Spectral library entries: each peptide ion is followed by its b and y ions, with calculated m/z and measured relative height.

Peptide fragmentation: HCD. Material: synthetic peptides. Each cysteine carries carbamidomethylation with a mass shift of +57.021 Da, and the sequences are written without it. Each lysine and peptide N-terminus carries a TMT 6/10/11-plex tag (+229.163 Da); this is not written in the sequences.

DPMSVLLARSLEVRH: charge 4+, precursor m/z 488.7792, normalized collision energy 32
Masse 872.475 Int. 2 = b(6)
Masse 759.391 Int. 16 = b(5)
Masse 740.405 Int. 1 = y(6)
Masse 690.410 Int. 36 = y(12)(2+)
Masse 660.322 Int. 30 = b(4)
Masse 646.893 Int. 20 = y(11)(2+)
Masse 599.680 Int. 1 = b(14)(3+)
Masse 597.359 Int. 100 = y(10)(2+)
Masse 573.290 Int. 22 = b(3)
Masse 540.817 Int. 86 = y(9)(2+)
Masse 540.289 Int. 3 = y(4)
Masse 484.275 Int. 33 = y(8)(2+)
Masse 448.757 Int. 2 = y(7)(2+)
Masse 442.250 Int. 35 = b(2)
Masse 411.246 Int. 10 = y(3)
Masse 398.575 Int. 5 = y(10)(3+)
Masse 360.881 Int. 2 = y(9)(3+)
Masse 345.197 Int. 19 = b(1)
Masse 206.127 Int. 1 = y(3)(2+)
Masse 156.077 Int. 5 = y(1)

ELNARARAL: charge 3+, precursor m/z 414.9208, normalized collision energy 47
Masse 657.377 Int. 8 = b(4)
Masse 586.340 Int. 15 = b(3)
Masse 472.297 Int. 26 = b(2)
Masse 442.775 Int. 4 = y(8)(2+)
Masse 430.277 Int. 22 = y(4)
Masse 407.243 Int. 7 = b(5)(2+)
Masse 386.233 Int. 10 = y(7)(2+)
Masse 359.213 Int. 100 = b(1)
Masse 203.139 Int. 5 = y(2)
Masse 132.102 Int. 12 = y(1)

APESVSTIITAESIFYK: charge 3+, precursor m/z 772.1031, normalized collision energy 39
Masse 1187.651 Int. 12 = y(8)
Masse 1127.651 Int. 15 = b(9)
Masse 1086.603 Int. 9 = y(7)
Masse 1015.566 Int. 27 = y(6)
Masse 1014.567 Int. 36 = b(8)
Masse 901.483 Int. 58 = b(7)
Masse 886.524 Int. 26 = y(5)
Masse 801.453 Int. 6 = y(12)(2+)
Masse 800.435 Int. 18 = b(6)
Masse 799.492 Int. 19 = y(4)
Masse 713.403 Int. 25 = b(5)
Masse 686.407 Int. 100 = y(3)
Masse 614.335 Int. 31 = b(4)
Masse 539.339 Int. 71 = y(2)
Masse 527.303 Int. 11 = b(3)
Masse 376.276 Int. 96 = y(1)
Masse 301.207 Int. 13 = b(1)

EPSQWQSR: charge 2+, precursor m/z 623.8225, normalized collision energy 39
Masse 1072.526 Int. 6 = b(7)
Masse 985.494 Int. 6 = b(6)
Masse 888.432 Int. 88 = y(7)
Masse 857.435 Int. 14 = b(5)
Masse 791.379 Int. 5 = y(6)
Masse 704.347 Int. 4 = y(5)
Masse 671.356 Int. 46 = b(4)
Masse 576.289 Int. 7 = y(4)
Masse 543.298 Int. 10 = b(3)
Masse 456.266 Int. 3 = b(2)
Masse 444.720 Int. 5 = y(7)(2+)
Masse 390.210 Int. 4 = y(3)
Masse 359.213 Int. 100 = b(1)
Masse 262.151 Int. 8 = y(2)
Masse 175.119 Int. 29 = y(1)